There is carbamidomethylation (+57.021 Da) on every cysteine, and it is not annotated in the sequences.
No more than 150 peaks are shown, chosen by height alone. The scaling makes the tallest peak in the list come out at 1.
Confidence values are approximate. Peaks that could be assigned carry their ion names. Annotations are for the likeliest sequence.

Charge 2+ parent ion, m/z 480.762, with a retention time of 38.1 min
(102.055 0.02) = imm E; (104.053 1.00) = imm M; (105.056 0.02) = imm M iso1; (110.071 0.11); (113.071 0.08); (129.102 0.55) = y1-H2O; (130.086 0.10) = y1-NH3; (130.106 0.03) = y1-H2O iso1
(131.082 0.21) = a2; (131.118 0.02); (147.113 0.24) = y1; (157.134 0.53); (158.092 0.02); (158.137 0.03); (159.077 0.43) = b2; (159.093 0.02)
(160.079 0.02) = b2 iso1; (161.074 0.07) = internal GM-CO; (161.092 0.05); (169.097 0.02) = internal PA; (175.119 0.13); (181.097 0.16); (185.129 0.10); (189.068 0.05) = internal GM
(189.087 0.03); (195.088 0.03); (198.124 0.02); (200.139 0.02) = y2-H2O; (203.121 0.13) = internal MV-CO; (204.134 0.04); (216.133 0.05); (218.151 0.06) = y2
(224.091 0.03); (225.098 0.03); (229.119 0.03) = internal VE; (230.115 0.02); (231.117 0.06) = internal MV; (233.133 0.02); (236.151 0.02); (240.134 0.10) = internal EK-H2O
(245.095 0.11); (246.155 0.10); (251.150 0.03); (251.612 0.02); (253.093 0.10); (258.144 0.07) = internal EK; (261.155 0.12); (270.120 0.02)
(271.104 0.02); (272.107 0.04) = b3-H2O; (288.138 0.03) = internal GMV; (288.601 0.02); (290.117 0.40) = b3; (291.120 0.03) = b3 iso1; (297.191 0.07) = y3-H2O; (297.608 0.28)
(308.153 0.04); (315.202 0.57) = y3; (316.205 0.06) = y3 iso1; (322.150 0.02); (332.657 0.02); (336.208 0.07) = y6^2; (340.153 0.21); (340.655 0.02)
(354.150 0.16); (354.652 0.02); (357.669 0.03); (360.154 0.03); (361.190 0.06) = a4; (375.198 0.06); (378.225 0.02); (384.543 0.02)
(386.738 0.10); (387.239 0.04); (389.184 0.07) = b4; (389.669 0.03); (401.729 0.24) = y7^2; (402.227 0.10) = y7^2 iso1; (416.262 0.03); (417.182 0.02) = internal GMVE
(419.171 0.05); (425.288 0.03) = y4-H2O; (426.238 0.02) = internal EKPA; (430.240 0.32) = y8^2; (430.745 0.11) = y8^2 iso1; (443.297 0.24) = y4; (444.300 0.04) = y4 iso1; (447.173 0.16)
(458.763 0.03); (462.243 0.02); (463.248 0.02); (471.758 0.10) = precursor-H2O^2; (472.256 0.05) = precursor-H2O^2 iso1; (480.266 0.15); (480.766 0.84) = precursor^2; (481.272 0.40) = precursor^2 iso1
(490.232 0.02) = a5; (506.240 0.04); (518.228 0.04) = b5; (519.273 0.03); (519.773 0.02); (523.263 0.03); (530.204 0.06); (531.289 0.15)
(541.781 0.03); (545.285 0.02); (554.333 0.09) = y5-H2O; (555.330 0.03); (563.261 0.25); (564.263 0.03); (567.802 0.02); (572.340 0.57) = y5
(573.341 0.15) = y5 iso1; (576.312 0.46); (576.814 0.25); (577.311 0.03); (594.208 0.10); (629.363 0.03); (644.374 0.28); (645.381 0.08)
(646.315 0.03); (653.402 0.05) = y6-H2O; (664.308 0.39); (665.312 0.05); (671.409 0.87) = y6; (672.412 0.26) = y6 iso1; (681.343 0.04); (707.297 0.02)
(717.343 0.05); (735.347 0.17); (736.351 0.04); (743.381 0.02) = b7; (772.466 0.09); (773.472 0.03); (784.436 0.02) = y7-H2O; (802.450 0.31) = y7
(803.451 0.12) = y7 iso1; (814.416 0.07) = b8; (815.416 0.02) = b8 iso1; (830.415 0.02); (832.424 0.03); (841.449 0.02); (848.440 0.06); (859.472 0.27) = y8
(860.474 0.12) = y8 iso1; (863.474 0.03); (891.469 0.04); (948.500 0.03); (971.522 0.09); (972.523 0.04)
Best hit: TGMVEKPAK [high]
Matched intensity: 60%
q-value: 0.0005

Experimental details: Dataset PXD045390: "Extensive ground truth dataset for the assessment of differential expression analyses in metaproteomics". The peptides result from digestion with trypsin. For these measurements the instrument was Orbitrap Exploris 480 and fragmentation was done by HCD.